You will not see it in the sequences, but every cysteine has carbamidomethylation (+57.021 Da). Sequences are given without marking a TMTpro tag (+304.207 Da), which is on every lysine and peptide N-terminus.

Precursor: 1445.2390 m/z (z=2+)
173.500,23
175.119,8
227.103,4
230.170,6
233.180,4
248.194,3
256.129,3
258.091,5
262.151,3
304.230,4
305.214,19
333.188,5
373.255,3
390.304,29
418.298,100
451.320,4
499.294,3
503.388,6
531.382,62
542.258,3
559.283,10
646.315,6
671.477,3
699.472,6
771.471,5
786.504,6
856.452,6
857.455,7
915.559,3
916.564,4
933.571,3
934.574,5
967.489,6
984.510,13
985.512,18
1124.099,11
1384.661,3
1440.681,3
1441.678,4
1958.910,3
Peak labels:
175.119  y_1 +R
262.151  y_2 +S
333.188  y_3 +A
559.283  y_5 +PE
646.315  y_6 +S
856.452  y_8 +PL
984.510  y_9 +Q
418.298  b_1 +L
531.382  b_2 +L
699.472  b_4 +PA
786.504  b_5 +S
933.571  b_6 +F
542.258  y_5-NH3
967.489  y_9-NH3
915.559  b_6-H2O
390.304  a_1
503.388  a_2
671.477  a_4
227.103  PE internal
256.129  PAS internal
258.091  PC internal
305.214  whole tag
Matches:
- LLPASFPCIFGPGEDQPLSPEASR - 99%
PTMs: only the fixed ones; Monoisotopic mass: 2888.4703 Da; Precursor mass error: -2.4 ppm; Cleavages seen: 12 of 23; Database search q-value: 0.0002; Organism: Rattus norvegicus

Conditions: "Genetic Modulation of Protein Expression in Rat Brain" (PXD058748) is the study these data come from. Source species: Rattus norvegicus. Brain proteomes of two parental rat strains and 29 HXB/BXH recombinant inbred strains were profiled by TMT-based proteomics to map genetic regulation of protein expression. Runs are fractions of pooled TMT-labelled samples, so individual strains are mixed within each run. Sample details: material: whole brain. Enzyme used for proteolysis: trypsin. Mass spectrometer: Orbitrap Fusion. Fragmentation method: HCD.